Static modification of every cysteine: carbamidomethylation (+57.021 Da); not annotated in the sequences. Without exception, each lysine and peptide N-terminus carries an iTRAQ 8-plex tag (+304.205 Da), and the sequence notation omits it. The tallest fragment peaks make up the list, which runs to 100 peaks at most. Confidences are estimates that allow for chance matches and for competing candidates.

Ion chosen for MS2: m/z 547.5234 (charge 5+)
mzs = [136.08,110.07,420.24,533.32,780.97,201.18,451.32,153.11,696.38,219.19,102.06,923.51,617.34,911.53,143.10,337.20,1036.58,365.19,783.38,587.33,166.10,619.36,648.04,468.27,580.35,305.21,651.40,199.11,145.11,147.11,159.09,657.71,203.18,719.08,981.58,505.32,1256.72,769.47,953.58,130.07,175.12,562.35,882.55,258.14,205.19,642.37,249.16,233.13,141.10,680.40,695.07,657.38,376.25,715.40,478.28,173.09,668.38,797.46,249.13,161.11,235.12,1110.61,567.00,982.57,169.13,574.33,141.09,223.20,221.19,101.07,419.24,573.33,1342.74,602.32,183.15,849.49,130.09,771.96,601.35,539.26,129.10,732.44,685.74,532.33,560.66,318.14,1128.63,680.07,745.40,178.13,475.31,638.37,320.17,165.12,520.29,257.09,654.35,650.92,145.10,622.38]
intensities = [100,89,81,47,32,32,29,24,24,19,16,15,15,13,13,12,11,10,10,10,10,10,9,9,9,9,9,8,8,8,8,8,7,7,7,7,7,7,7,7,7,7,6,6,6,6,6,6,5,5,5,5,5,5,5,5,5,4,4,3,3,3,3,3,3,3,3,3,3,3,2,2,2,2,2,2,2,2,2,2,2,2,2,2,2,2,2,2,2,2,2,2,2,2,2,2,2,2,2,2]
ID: DIYLGGLHPYGLRPIIAEK
Probability: 0.99
Chemical formula: C114[13C]14H205N31[15N]2O32
Monoisotopic mass: 2732.5839 Da
Mass error: -1.2 ppm
Backbone bonds with an ion: 13 of 18
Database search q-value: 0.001
Neutral mass: 2732.581 Da
Interpreted peaks:
- 102.06: immonium E
- 110.07: immonium H
- 136.08: immonium Y
- 235.12: internal-HP
- 305.21: whole tag
- 318.14: internal-PYG
- 365.19: internal-GGLH
- 420.24: b1
- 451.32: y1
- 505.32: a2
- 533.32: b2
- 562.35: y2-H2O
- 580.35: y2
- 587.33: b8 2+
- 642.37: y15 3+
- 650.92: y9 2+
- 651.40: y3
- 657.38: b15 3+
- 657.71: b15 3+ M+1
- 668.38: a3
- 680.07: y16 3+
- 695.07: b16 3+
- 696.38: b3
- 732.44: y10 2+
- 771.96: y11-H2O 2+
- 780.97: y11 2+
- 849.49: y12 2+
- 923.51: b6
- 1036.58: b7

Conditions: Protein cleavage by trypsin. The data come from Q Exactive.